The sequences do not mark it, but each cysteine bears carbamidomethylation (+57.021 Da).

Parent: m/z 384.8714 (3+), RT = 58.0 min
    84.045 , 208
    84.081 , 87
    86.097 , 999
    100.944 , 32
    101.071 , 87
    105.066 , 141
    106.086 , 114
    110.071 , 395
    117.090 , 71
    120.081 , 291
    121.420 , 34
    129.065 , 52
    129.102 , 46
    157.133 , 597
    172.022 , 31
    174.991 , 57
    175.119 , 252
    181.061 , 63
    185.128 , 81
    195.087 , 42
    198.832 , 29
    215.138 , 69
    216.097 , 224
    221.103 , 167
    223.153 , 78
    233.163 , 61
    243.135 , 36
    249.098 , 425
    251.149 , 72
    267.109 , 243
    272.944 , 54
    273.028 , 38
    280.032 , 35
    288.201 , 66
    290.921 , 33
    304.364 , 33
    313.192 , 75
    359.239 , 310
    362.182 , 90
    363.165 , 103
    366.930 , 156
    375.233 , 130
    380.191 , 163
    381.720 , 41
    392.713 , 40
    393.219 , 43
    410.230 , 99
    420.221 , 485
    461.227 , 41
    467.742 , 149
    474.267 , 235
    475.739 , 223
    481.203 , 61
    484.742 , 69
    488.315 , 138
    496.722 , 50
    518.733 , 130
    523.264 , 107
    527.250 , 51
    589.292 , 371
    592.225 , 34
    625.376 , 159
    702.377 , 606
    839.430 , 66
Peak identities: 86.10 = imm. L/I; 702.38 = y6; 157.13 = a2; 420.22 = y7^2; 249.10 = int. EH-H2O; 110.07 = imm. H; 589.29 = y5; 359.24 = y3; 175.12 = y1; 267.11 = int. EH; 474.27 = y4; 475.74 = y8-H2O^2; 84.05 = imm. E-H2O; 380.19 = int. LEH; 362.18 = int. LEH-H2O; 185.13 = b2; 223.15 = int. HL-CO; 251.15 = int. HL; 484.74 = y8^2; 215.14 = int. LE-CO; 288.20 = y2; 839.43 = y7; 481.20 = int. HLDD; 243.14 = int. LE
Proposed peptide: ALEHLDDALR
Certainty: secure, 99%
Could also be: none
Precursor mass error: -1.0 ppm
Intensity explained: 65%
Backbone bonds with an ion: 8 of 9
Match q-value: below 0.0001
Protein match: Response regulator aspartate phosphatase (BATR1942_16300, A0ABM5M287)
Location: 200-209
Organism: Bacillus atrophaeus
Neutral mass: 1151.592 Da
Order not fixed by the main ion series: A1-L2

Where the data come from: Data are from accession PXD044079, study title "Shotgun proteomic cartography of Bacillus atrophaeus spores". Taxonomy: Bacillus atrophaeus ATCC 9372. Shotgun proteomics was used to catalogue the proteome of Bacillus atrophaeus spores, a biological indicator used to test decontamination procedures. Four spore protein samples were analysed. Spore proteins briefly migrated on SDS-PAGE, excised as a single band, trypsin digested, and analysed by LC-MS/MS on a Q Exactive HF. The sample was digested using trypsin. These spectra were measured on Q Exactive HF.